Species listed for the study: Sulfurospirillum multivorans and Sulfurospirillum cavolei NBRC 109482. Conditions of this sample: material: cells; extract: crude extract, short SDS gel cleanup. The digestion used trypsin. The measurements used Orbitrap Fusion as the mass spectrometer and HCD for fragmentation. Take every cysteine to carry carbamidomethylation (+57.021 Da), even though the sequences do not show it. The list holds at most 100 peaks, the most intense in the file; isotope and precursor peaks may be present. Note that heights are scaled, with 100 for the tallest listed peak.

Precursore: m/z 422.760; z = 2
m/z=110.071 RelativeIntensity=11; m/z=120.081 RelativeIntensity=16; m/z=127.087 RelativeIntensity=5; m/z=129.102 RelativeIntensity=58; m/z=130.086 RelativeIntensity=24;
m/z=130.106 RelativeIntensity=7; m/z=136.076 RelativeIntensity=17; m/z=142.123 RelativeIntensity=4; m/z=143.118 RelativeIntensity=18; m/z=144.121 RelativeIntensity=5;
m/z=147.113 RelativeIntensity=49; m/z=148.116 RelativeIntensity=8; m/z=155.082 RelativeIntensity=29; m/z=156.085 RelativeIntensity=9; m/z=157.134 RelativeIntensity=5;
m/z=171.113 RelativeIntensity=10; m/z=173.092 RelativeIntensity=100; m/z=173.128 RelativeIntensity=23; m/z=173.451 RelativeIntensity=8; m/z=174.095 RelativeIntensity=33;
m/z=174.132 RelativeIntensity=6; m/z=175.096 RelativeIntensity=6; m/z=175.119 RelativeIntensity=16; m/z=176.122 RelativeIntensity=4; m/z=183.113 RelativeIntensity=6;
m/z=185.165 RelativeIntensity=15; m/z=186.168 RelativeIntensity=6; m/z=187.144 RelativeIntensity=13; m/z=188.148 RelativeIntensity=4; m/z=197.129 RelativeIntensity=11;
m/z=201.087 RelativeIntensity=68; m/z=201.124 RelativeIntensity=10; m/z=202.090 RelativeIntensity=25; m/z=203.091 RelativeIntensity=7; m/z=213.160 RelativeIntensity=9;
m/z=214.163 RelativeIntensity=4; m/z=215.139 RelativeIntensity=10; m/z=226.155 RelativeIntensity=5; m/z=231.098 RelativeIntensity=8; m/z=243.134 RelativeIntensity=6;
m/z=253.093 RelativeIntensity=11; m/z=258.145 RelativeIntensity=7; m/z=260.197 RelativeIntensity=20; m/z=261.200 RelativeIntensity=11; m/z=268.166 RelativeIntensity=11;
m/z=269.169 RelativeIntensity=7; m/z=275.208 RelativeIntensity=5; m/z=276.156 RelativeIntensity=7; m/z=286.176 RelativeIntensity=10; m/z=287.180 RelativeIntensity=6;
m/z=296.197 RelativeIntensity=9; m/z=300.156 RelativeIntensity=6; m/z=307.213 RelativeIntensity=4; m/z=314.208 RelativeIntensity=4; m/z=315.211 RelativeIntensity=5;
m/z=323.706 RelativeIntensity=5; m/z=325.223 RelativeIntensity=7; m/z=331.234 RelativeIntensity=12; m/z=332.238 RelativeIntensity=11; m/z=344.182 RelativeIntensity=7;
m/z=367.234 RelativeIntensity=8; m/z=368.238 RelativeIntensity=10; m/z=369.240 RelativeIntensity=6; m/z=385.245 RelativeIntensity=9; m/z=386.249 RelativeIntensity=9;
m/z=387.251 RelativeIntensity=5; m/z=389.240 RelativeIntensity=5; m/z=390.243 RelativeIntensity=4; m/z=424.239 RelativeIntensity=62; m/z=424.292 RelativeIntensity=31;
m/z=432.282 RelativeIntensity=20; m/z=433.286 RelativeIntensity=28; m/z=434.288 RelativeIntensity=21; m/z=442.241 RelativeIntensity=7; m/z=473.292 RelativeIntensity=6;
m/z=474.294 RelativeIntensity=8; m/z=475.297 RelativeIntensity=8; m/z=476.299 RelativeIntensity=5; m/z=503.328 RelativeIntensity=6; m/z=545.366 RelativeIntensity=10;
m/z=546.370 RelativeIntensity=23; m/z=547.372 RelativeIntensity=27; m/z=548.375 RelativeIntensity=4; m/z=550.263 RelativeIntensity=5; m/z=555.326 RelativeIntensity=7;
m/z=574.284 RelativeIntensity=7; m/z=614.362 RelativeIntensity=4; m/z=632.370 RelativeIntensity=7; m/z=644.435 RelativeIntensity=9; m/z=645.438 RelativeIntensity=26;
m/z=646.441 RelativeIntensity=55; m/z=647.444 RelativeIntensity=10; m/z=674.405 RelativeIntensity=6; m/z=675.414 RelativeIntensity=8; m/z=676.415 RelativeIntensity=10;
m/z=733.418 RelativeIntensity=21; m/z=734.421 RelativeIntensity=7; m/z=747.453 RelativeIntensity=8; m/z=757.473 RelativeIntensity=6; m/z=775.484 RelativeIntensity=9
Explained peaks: 147.113 = y1 +K, 260.197 = y2 +L, 331.234 = y3 +A, 432.282 = y4 +T, 545.366 = y5 +I, 644.435 = y6 +V, 201.087 = b2 +AE, 300.156 = b3 +V, 129.102 = y1-H2O, 130.086 = y1-NH3, 314.208 = y3-NH3, 173.092 = a2, 268.166 = int ITA-H2O, 286.176 = int ITA, 385.245 = int VITA, 130.106 = y1-H2O iso1, 148.116 = y1 iso1, 174.095 = a2 iso1
Possible peptides:
1) AEVITALK | very high
Mods: none; Elemental formula: C38H69N9O12; Calculated monoisotopic mass: 843.5066 Da; Backbone bonds with an ion: 6 of 7; From protein: Chemotaxis regulator CheY (SMUL_2460, A0AA86E0A4); Protein positions: 89-96; Order not shown by the fragments: A1-E2